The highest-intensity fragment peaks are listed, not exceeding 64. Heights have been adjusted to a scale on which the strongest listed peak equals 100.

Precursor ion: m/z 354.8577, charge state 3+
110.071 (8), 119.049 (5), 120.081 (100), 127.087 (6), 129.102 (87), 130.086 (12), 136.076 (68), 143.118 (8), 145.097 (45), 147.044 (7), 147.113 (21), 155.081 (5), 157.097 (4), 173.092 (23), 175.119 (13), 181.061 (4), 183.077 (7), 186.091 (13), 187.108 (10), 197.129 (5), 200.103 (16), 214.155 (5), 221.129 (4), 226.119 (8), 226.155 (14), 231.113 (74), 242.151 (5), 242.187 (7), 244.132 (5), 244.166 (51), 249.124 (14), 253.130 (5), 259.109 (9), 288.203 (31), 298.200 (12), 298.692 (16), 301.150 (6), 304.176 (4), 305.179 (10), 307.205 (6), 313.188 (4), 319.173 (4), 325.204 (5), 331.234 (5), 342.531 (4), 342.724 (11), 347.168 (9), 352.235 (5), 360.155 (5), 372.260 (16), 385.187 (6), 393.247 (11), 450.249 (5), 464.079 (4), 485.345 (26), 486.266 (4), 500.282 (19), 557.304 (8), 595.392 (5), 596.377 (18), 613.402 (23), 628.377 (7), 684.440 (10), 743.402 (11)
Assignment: YGVDKPDLR
Reliability: 0.99
Mods: none | Elemental formula: C47H75N13O15 | Error: +0.7 ppm | Share of listed intensity explained: 16% | Stretches of unproven order: G2-V3, P6-D7
Assigned peaks:
mz,ion
136.08,Y immonium
175.12,y1
288.20,y2
450.25,y8^2
500.28,y4
628.38,y5
743.40,y6
Probable co-eluting peptide: EFTAQIKPK (3+, m/z 354.54): y1 147.11, y2 244.17, y3 372.26, y4 485.35, y5 613.40, y6 684.44

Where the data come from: Proteolytic enzyme: trypsin. Mass spectrometer Orbitrap Exploris 480, fragmentation HCD.